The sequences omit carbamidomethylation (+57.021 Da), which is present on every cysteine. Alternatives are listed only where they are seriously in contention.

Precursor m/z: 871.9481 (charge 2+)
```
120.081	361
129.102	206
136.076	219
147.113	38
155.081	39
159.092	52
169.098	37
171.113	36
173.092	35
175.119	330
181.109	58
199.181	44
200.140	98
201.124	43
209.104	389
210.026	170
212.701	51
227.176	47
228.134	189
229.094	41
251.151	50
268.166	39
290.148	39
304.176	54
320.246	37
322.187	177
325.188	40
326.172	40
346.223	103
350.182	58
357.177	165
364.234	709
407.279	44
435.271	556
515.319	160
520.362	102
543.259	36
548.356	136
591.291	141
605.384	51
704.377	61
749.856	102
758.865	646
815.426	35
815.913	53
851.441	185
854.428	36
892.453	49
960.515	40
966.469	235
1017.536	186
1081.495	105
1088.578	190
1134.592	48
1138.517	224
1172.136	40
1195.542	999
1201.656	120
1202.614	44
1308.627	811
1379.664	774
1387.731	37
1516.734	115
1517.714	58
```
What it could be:
1. LLHALGGDDFLGMLN[+0.9840]R - 0.99
Modified residues: deamidation on N15; Elemental formula: C77H123N21O23S; Calculated monoisotopic mass: 1741.8821 Da; Precursor mass error: -0.3 ppm; Matched intensity: 76%; Bonds covered: 12 of 15; Protein's organism: Homo sapiens; Neutral mass: 1741.882 Da
Interpreted peaks:
120.08,immonium F
171.11,int LG
175.12,y1
181.11,int HA-CO
199.18,a2
209.10,int HA
227.18,b2
228.13,int LGG
251.15,int LH
290.15,y2
322.19,int LHA
346.22,b3-H2O
364.23,b3
407.28,a4
435.27,b4
520.36,a5
548.36,b5
591.29,y5
605.38,b6
704.38,y6
749.86,y14-H2O++
758.87,y14++
851.44,y7
892.45,b9
966.47,y8
1081.50,y9
1134.59,b11-H2O
1138.52,y10
1195.54,y11
1308.63,y12
1379.66,y13
1516.73,y14

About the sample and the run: The sample derives from Homo sapiens. Sample details: material: lung tissue; clinical group: adjacent non-malignant lung tissue; method: nanoLC-MS/MS, Q Exactive Plus, data-dependent, label-free. Protease for the digest: trypsin. Note that fragmentation was by HCD.